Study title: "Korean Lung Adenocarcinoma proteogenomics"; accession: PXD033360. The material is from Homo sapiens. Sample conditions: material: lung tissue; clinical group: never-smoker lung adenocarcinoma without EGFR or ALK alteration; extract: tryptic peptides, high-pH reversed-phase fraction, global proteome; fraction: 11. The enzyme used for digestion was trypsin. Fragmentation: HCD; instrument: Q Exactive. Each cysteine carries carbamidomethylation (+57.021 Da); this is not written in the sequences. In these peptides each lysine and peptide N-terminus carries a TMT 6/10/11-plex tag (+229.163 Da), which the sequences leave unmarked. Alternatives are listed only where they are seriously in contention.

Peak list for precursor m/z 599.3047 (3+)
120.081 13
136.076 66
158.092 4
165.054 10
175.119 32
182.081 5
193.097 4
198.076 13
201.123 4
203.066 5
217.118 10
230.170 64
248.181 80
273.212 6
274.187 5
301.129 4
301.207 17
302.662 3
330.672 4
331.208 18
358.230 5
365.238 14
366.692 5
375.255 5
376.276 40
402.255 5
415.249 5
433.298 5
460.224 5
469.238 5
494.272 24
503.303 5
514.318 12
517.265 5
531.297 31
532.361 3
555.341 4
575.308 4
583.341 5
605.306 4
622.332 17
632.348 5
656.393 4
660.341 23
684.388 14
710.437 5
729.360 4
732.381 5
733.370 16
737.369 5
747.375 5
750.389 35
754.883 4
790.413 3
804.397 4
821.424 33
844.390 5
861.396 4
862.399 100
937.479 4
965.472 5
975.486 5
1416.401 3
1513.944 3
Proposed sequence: ATEESDLAQQYGVR [99%]
PTMs: only the fixed ones; Molecular formula: C73[13C]4H123N20[15N]O28; Calculated mass: 1794.8951 Da; Error: -1.6 ppm; Share of listed intensity explained: 60%; Backbone bonds with an ion: 13 of 13; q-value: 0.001; Source protein: Protein disulfide-isomerase (P4HB, P07237); Precursor neutral mass: 1794.892 Da; Peptide ends: one end was not made by the enzyme
Peak annotations: 862.399 b6, 136.076 imm(Y), 230.170 intact tag, 750.389 y6, 821.424 y7, 175.119 y1, 531.297 b3, 494.272 y4, 660.341 b4, 331.208 y3, 301.207 b1, 622.332 y5, 273.212 a1, 402.255 b2, 203.066 int SD, 632.348 a4, 503.303 a3, 844.390 b6-18, 975.486 b7, 747.375 b5, 274.187 y2, 804.397 y7-17, 729.360 b5-18, 158.092 y1-17, 605.306 y5-17